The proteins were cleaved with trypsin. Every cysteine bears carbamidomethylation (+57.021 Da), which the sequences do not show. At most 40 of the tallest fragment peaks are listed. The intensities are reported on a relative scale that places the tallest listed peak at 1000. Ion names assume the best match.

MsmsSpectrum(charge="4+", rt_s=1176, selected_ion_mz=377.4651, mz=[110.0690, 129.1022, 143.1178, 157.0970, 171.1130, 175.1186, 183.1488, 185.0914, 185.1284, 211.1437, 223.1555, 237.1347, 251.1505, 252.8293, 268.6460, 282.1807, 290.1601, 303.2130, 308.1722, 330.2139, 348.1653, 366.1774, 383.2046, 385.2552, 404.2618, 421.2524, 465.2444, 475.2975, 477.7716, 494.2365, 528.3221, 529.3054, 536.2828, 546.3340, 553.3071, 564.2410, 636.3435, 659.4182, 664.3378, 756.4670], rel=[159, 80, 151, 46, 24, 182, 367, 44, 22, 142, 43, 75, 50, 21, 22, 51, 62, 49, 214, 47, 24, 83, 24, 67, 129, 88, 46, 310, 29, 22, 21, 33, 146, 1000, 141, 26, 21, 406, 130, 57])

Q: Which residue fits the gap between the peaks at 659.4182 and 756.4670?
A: The difference is 97.0488, which corresponds to proline (P), residue mass 97.0528.

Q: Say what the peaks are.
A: 175.12: y1; 303.21: y2; 404.26: y3; 475.30: y4; 546.33: y5; 659.42: y6; 330.21: y6²⁺; 756.47: y7; 252.83: y7³⁺; 171.11: b2; 308.17: b3; 421.25: b4; 536.28: b5; 268.65: b5²⁺; 664.34: b6; 528.32: y5-H2O; 529.31: y5-NH3; 477.77: y9-NH3²⁺; 290.16: b3-H2O; 143.12: a2; 636.34: a6; 157.10: internal SP-CO; 183.15: internal PL-CO; 185.09: internal SP; 185.13: internal LA; 211.14: internal PL; 223.16: internal HI-CO; 237.13: internal VH; 251.15: internal HI; 282.18: internal PLA; 366.18: internal HID; 465.24: internal VHID; 494.24: internal HIDQ; 110.07: Imm-H

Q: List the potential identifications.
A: AVHIDQSPLAATKR [99%]

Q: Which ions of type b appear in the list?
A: b2, b3, b4, b5 and b6.

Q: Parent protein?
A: Methyltransferase (SMACR_09154, A0A8S8ZMA8), residues 159 to 172.